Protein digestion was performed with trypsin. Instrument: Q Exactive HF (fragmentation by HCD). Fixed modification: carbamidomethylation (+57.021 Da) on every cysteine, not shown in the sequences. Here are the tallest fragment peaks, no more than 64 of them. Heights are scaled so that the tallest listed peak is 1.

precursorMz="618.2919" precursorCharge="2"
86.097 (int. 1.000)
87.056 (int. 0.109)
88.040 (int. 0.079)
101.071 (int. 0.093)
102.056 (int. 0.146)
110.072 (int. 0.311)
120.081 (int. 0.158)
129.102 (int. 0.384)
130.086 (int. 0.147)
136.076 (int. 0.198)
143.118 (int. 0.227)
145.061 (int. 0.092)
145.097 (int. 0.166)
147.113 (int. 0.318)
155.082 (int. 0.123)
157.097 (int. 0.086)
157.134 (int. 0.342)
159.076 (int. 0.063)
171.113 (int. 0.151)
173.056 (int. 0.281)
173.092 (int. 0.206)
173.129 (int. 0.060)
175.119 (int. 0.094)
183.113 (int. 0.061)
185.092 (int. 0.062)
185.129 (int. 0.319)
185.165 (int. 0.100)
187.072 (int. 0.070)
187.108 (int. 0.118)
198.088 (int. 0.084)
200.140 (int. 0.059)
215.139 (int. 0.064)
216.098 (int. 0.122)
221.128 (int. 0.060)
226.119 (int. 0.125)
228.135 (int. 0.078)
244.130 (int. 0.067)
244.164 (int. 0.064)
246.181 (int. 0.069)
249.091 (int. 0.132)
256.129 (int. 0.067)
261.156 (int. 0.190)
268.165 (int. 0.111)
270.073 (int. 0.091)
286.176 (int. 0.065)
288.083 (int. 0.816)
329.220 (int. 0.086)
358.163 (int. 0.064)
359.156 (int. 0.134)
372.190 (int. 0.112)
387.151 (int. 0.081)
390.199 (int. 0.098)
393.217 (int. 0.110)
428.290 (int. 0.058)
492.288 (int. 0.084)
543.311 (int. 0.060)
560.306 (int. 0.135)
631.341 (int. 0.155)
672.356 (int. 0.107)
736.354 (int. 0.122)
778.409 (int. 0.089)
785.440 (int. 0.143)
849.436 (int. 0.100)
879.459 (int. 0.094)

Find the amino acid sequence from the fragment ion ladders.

The precursor at m/z 618.2919, charge 2+, has a neutral mass of 1234.569 Da.

The y-ion series, read from the C-terminus, with a start of 19.018 (water plus a proton):
y1 147.113: +128.095 = K
y2 246.181: +99.068 = V
y3 393.217: +147.036 = M(+15.99)
y4 492.288: +99.071 = V
y6 736.354: +244.066 = possibly D + E (order not shown)
y7 849.436: +113.082 = L/I
Delta (MH+ - last y): 386.14 = an open gap

Here is the b series, read from the N-terminus and starting from a proton (1.007):
b2 173.056: +172.049 = possibly D + G (order not shown)
b3 288.083: +115.027 = D
b4 387.151: +99.068 = V

Reading, N- to C-terminus: [gap 172.049]DVL[gap 244.066]VM(ox)VK (unresolved stretches are given as masses). L is written for L/I.

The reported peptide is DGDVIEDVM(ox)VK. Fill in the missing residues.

172.049 Da is DG, whose residues add up to 172.048.
244.066 Da is ED, whose residues add up to 244.070.
Whole peptide: calculated 1234.575 Da, measured 1234.569.

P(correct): 99%
Matched peaks: 86.097 immonium L/I, 288.083 b3, 129.102 y1-H2O, 147.113 y1, 173.056 b2, 130.086 y1-NH3, 102.056 immonium E, 785.440 y7-CH4SO, 359.156 a4, 736.354 y6, 393.217 y3, 672.356 y6-CH4SO, 849.436 y7, 145.061 a2, 270.073 b3-H2O, 329.220 y3-CH4SO, 492.288 y4, 387.151 b4, 88.040 a1, 246.181 y2, 358.163 internal IED, 543.311 y5-CH4SO, 428.290 y4-CH4SO
Looks chimeric with: LATATFAGIENK, 2+, precursor 618.34. Ions: 185.129 b2, 261.156 y2, 286.176 b3, 390.199 y3, 560.306 y5, 631.341 y6, 778.409 y7, 879.459 y8